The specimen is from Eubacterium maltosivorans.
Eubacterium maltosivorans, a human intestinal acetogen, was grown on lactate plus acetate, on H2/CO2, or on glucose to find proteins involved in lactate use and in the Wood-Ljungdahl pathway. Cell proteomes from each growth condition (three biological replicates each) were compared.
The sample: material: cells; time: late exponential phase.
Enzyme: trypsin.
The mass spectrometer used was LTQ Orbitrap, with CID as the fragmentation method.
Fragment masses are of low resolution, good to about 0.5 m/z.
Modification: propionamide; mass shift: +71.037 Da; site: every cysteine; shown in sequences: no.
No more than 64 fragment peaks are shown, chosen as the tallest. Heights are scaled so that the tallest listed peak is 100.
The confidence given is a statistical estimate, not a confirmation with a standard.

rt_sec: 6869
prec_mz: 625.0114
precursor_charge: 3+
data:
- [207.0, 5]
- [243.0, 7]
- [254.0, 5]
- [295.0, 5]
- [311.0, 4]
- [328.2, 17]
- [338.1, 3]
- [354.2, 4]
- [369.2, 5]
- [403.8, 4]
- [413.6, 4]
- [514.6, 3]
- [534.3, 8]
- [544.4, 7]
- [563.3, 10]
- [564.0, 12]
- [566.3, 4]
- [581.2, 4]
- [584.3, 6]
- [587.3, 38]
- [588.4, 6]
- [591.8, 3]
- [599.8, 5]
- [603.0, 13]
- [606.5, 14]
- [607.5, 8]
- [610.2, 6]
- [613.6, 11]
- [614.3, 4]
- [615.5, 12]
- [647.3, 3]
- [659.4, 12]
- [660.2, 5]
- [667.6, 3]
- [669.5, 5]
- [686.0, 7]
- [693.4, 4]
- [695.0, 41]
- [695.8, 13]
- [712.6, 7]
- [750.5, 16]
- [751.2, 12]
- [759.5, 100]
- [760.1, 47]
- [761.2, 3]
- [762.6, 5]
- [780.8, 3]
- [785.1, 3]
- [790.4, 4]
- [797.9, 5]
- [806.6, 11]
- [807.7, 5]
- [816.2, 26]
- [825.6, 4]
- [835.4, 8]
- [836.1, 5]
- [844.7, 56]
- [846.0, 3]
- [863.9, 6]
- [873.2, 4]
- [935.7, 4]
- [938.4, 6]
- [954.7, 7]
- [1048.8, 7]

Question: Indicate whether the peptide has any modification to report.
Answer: No, there is none to report.

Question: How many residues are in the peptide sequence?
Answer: The peptide has 18 residues.

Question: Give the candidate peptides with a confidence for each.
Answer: GGAGIEALRLELEKMTGK (0.99)

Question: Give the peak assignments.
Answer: 243.0 b4; 328.2 a5; 534.3 b11^2; 563.3 y15^3; 587.3 y16^3; 603.0 y10^2; 659.4 y11^2; 669.5 b8; 693.4 y6; 695.0 y12^2; 750.5 y13-H2O^2; 759.5 y13^2; 785.1 b15^2; 806.6 y7; 807.7 y7 13C; 816.2 y14^2; 825.6 b9; 835.4 b16^2 or y15-H2O^2; 844.7 y15^2; 1048.8 y9

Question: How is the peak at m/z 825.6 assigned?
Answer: Peak at m/z 825.6, assigned b9: the first 9 residues (GGAGIEALR), charge 1+.

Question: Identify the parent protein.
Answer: Small ribosomal subunit protein uS3 (rpsC, A0A4P9C8C9), residues 80 to 97.

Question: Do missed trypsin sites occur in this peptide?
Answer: 2 skipped, after R9 and K14.

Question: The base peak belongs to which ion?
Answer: For m/z 759.5, the assignment is y13^2: the last 13 residues (EALRLELEKMTGK), charge 2+.